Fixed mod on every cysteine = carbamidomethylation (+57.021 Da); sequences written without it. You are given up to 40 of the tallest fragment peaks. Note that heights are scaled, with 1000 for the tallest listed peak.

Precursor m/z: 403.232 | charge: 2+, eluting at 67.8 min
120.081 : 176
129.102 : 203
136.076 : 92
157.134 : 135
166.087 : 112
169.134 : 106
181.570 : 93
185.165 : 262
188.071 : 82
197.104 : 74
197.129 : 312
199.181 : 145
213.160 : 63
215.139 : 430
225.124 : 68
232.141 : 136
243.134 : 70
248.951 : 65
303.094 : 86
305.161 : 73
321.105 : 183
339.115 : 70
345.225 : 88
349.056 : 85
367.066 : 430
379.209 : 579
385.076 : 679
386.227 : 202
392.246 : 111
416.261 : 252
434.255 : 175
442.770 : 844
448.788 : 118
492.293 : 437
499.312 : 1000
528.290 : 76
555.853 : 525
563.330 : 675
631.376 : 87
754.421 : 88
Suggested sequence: ELAIGRF
Certainty: uncertain, 40%
Competing matches: ELALGRF - uncertain, 40%; LEAIFGR - outside chance, 15%
Neutral mass: 804.449 Da
Peak annotations for the leading candidate:
y1+	166.087
y3+	379.209
y4+	492.293
y5+	563.330
b2+	243.134
y2-NH3+	305.161
b2-H2O+	225.124
a2+	215.139
Imm-F	120.081

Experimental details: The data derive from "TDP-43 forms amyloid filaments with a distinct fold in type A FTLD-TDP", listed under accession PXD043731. Sample organism: Homo sapiens. Cleaved with chymotrypsin. Fragmentation was carried out by HCD, with Orbitrap Eclipse as the instrument.